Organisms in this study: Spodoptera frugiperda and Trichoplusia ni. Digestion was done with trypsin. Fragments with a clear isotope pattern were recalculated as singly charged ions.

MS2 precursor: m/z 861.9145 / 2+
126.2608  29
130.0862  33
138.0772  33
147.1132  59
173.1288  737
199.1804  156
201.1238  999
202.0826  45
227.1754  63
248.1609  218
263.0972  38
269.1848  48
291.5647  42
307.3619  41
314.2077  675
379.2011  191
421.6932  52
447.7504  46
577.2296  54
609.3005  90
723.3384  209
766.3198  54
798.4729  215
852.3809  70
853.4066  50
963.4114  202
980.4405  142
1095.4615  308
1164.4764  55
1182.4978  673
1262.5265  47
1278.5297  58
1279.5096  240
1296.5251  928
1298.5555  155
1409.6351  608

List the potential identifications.
SIILNSDQENTEMTK (99%)

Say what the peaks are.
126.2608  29 unassigned
130.0862  33 y1-NH3
138.0772  33 unassigned
147.1132  59 y1
173.1288  737 a2
199.1804  156 internal-II-CO
201.1238  999 b2
202.0826  45 internal-NS
227.1754  63 internal-II
248.1609  218 y2
263.0972  38 unassigned
269.1848  48 unassigned
291.5647  42 unassigned
307.3619  41 unassigned
314.2077  675 b3
379.2011  191 y3
421.6932  52 unassigned
447.7504  46 unassigned
577.2296  54 unassigned
609.3005  90 y5
723.3384  209 y6
766.3198  54 unassigned
798.4729  215 unassigned
852.3809  70 y7
853.4066  50 prec-NH3++
963.4114  202 y8-NH3
980.4405  142 y8
1095.4615  308 y9
1164.4764  55 y10-H2O
1182.4978  673 y10
1262.5265  47 unassigned
1278.5297  58 y11-H2O
1279.5096  240 y11-NH3
1296.5251  928 y11
1298.5555  155 unassigned
1409.6351  608 y12